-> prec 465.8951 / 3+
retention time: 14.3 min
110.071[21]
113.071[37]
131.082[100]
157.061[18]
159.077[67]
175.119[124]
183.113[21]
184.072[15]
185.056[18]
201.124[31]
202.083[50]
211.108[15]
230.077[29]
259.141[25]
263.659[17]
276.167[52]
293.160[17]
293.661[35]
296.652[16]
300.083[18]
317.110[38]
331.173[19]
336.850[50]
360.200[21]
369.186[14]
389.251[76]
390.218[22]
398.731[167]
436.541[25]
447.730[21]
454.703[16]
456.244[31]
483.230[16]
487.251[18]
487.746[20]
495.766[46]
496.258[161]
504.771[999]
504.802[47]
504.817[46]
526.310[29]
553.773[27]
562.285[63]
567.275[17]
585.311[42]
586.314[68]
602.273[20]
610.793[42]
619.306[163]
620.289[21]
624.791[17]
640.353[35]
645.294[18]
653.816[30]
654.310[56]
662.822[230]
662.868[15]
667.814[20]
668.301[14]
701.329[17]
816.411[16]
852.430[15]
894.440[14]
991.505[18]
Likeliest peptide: ASNDPDRNHLTR, 99%
PTMs: none
Molecular formula: C55H90N22O21
Theoretical neutral mass: 1394.6651 Da
Intensity explained: 78%
Backbone bonds with an ion: 11 of 11
Protein: Basigin (BSG, P35613)
Order not fixed by the main ion series: none
Assignments: 175.119 y1; 276.167 y2; 389.251 y3; 526.310 y4; 263.659 y4^2; 640.353 y5; 398.731 y6^2; 456.244 y7^2; 504.771 y8^2; 562.285 y9^2; 619.306 y10^2; 662.822 y11^2; 159.077 b2; 259.141 y2-17; 390.218 y6-17^2; 447.730 y7-17^2; 991.505 y8-17; 495.766 y8-18^2; 496.258 y8-17^2; 553.773 y9-17^2; 610.793 y10-17^2; 653.816 y11-18^2; 654.310 y11-17^2; 131.082 a2; 184.072 internal SN-18; 202.083 internal SN; 230.077 internal ND; 317.110 internal SND; 369.186 internal PDR; 483.230 internal PDRN; 620.289 internal PDRNH; 110.071 imm. H

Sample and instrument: Sample from Homo sapiens. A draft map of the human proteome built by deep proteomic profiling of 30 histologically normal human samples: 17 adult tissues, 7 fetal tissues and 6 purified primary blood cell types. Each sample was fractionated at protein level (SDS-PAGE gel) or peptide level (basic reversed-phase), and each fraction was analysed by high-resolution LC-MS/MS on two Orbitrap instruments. Sample conditions: clinical group: histologically normal; time: adult; material: retina; extract: SDS-PAGE gel protein fractionation; method: gel fractionation, LTQ Orbitrap Elite; fraction: 12. Protease: trypsin. Fragmentation technique: HCD.